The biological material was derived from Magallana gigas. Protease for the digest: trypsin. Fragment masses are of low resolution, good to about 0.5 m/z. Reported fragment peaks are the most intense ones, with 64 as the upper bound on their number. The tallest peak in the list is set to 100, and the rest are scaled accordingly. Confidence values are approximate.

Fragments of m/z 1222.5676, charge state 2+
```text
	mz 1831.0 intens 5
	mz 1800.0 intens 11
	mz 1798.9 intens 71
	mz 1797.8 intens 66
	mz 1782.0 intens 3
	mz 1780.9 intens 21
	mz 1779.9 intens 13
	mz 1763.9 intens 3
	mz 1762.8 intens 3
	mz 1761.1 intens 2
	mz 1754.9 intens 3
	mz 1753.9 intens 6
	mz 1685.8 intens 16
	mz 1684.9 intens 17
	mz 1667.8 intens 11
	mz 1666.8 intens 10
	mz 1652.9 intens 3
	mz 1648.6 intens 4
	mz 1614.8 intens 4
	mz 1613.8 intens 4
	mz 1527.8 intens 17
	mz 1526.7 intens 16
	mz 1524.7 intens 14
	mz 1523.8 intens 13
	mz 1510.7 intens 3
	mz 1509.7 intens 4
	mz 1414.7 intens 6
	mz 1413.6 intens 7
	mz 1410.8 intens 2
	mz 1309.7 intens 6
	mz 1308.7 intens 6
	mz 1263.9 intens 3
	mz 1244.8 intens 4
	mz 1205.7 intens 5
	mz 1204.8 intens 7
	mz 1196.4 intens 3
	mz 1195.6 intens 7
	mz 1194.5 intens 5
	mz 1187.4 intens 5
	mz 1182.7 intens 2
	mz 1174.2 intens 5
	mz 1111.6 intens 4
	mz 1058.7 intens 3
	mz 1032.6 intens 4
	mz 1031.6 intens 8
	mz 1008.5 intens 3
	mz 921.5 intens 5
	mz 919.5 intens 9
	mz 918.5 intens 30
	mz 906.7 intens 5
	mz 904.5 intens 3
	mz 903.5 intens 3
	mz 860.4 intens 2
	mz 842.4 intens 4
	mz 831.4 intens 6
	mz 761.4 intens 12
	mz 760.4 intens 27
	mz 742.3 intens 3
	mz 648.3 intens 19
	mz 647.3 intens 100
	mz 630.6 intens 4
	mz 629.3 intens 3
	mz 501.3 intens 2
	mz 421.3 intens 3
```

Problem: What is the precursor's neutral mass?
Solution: Neutral mass = 2 × (m/z − 1.00728) = 2443.121 Da.

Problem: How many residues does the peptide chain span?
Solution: Residues: 21.

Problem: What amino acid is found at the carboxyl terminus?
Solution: The residue is lysine (K).

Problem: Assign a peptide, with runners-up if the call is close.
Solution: DIAEYVTESQNYLSALPENC[Carbamidomethyl]K (confident, 99%)

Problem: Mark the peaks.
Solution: 421.3 (y3); 629.3 (y5-18); 647.3 (y5); 648.3 (y5 M+1); 742.3 (y6-18); 760.4 (y6); 761.4 (y6 M+1); 831.4 (y7); 903.5 (b8-18); 918.5 (y8); 919.5 (y8 M+1); 921.5 (b8); 1031.6 (y9); 1032.6 (y9 M+1); 1194.5 (y10); 1308.7 (y11); 1413.6 (b12); 1414.7 (b12 M+1); 1509.7 (b13-17); 1510.7 (b13-17 M+1); 1523.8 (y13); 1524.7 (y13 M+1); 1526.7 (b13); 1527.8 (b13 M+1); 1613.8 (b14); 1614.8 (b14 M+1); 1652.9 (y14); 1666.8 (b15-18); 1684.9 (b15); 1685.8 (b15 M+1); 1753.9 (y15); 1754.9 (y15 M+1); 1779.9 (b16-18); 1780.9 (b16-17); 1782.0 (b16-17 M+1); 1797.8 (b16); 1798.9 (b16 M+1)

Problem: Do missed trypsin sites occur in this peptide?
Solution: The peptide contains none.